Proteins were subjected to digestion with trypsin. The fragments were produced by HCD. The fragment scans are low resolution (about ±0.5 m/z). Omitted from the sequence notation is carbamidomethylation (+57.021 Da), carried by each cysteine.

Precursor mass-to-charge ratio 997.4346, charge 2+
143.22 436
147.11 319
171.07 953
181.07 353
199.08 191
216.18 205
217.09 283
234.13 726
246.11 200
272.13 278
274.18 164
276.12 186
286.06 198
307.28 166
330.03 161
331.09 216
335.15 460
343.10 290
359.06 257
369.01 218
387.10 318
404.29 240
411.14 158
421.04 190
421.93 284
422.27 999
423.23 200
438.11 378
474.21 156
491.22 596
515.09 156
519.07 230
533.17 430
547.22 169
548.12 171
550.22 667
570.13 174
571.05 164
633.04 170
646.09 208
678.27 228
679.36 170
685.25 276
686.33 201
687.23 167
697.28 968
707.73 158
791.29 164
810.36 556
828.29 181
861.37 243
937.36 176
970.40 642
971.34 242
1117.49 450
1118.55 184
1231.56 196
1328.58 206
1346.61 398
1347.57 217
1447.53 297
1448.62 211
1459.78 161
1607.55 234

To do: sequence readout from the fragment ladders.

For precursor m/z 997.4346 and charge 2+: neutral mass 1992.855 Da.

The y-ion series, read from the C-terminus, with a start of 19.018 (water plus a proton):
y1 147.11: +128.09 = K/Q
y2 234.13: +87.02 = S
y3 335.15: +101.02 = T
y4 422.27: +87.12 = S
y5 550.22: +127.95 = K/Q
y6 697.28: +147.06 = F
y7 810.36: +113.08 = L/I
y8 970.40: +160.04 = C(+57.02)
y9 1117.49: +147.09 = F
y10 1231.56: +114.07 = N
y11 1346.61: +115.05 = perhaps D
y12 1447.53: +100.92 = T
y13 1607.55: +160.02 = C(+57.02)
Gap from the last y ion to MH+: 386.31 = a gap of unknown composition

b ions in order from the N-terminus, measured from a proton (1.007):
b2 171.07: +170.06 = tentatively A + V, or G + L/I, order unknown
b3 272.13: +101.06 = T
b4 387.10: +114.97 = D
b5 547.22: +160.12 = C(+57.02)

Putting the steps together: [170.06 Da]TDCT[115.05 Da]NFCLF(K/Q)STS(K/Q). This is not a full sequence. L = Leu or Ile.

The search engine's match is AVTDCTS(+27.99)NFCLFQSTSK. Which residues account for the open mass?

AV weighs 170.106, for the gap of 170.06.
S(+27.99) weighs 115.027, for the gap of 115.05.
Whole peptide: calculated 1992.856 Da, measured 1992.855.

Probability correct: 85%
Ion assignments:
a2: 143.22
y1: 147.11
b2: 171.07
y2-H2O: 216.18
y2-NH3: 217.09
y2: 234.13
b3: 272.13
y3: 335.15
a4: 359.06
b4: 387.10
y4: 422.27
y4 M+1: 423.23
y5-NH3: 533.17
b5: 547.22
y5: 550.22
y6: 697.28
y7: 810.36
y8: 970.40
y8 M+1: 971.34
y9: 1117.49
y9 M+1: 1118.55
y10: 1231.56
y11-H2O: 1328.58
y11: 1346.61
y11 M+1: 1347.57
y12: 1447.53
y12 M+1: 1448.62
y13: 1607.55